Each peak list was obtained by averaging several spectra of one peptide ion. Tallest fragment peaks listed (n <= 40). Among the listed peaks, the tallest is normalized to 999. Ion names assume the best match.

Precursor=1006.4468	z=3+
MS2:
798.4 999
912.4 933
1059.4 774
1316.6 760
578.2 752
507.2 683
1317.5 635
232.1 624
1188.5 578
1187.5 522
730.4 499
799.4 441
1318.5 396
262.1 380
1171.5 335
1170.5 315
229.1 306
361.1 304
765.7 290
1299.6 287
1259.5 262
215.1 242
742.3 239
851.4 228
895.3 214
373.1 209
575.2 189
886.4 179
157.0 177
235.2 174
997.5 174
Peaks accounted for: y2 +GR (232.1), y4 +FQ (507.2), y5 +A (578.2), y7 +GY (798.4), y8 +N (912.4), y9 +F (1059.4), y10 +Q(+0.98) (1188.5), y11 +E (1317.5), b3 +GFG (262.1), b12 (1259.5), b14++ +AE (730.4), b15++ +A (765.7), y1-H2O (157.0), y2-NH3 (215.1), y8-NH3 (895.3), y10-H2O (1170.5), y10-NH3 (1171.5), y11-H2O (1299.6), y7 M+1 (799.4), y11 M+1 (1318.5)
Candidate peptides:
1. GFGFVTM(+15.99)SSAEEAEAAVEQ(+0.98)FNGYAFQGR, strong, 90%
Mods: oxidation on M7 and deamidation on Q19 | Chemical formula: C133H189N33O46S | Residues the ladder does not order: G1-G3, F4-E12, A13-E14, A16-V17, G22-Y23, F25-Q26, G27-R28

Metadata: Sampled organism(s): Zea mays. Fragmentation | HCD. Fragment tolerance: 0.5 m/z.